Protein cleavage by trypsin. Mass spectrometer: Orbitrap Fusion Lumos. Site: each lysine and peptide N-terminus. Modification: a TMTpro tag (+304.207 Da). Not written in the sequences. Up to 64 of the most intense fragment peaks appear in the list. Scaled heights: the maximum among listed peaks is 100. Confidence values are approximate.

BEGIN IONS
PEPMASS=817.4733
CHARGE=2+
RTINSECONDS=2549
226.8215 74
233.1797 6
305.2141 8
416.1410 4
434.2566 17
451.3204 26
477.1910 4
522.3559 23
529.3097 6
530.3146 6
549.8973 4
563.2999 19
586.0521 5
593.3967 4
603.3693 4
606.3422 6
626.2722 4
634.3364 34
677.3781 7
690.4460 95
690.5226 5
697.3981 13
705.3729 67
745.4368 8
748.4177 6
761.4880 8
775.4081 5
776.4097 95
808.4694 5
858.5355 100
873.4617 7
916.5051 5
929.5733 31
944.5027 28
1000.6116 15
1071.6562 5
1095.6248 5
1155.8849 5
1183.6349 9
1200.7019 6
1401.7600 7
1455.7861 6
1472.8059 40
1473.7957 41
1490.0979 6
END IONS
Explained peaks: [(451.3204, "y1"), (522.3559, "y2"), (593.3967, "y3"), (690.4460, "y4"), (761.4880, "y5"), (858.5355, "y6"), (929.5733, "y7"), (1000.6116, "y8"), (1071.6562, "y9"), (1200.7019, "y10"), (434.2566, "b1"), (563.2999, "b2"), (634.3364, "b3"), (705.3729, "b4"), (776.4097, "b5"), (873.4617, "b6"), (944.5027, "b7"), (1183.6349, "b10"), (606.3422, "a3"), (677.3781, "a4"), (748.4177, "a5"), (916.5051, "a7"), (808.4694, "parent-H2O^2"), (305.2141, "tag ion")]
Best match: Q(+0.98)EAAAPAPAAK
Match confidence: 99%
Also possible: -
PTMs: deamidation on Q1; Elemental formula: C60[13C]14H122N14[15N]4O22; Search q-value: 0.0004; Order not shown by the fragments: none